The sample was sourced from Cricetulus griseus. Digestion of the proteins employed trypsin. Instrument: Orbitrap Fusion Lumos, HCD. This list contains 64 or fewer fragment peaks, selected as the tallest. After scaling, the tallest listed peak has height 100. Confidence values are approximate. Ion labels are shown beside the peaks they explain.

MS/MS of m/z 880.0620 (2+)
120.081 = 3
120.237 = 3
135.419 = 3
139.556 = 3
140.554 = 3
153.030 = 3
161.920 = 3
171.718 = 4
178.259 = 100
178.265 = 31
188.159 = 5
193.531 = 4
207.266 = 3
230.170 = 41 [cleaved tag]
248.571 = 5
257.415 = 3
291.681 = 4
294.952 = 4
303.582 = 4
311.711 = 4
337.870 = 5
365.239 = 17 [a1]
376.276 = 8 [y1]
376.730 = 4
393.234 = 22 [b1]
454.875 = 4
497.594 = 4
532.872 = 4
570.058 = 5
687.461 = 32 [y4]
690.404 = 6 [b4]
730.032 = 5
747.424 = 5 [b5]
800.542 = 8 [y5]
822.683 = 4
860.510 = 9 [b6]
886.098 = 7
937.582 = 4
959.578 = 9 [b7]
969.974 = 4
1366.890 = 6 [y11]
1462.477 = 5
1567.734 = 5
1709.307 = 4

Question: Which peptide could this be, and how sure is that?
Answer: {"(+229.16)-YPLSGLVLPTLK(+229.16)": 0.99}

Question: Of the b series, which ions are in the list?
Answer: b1, b4, b5, b6 and b7.

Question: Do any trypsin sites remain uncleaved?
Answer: It has none.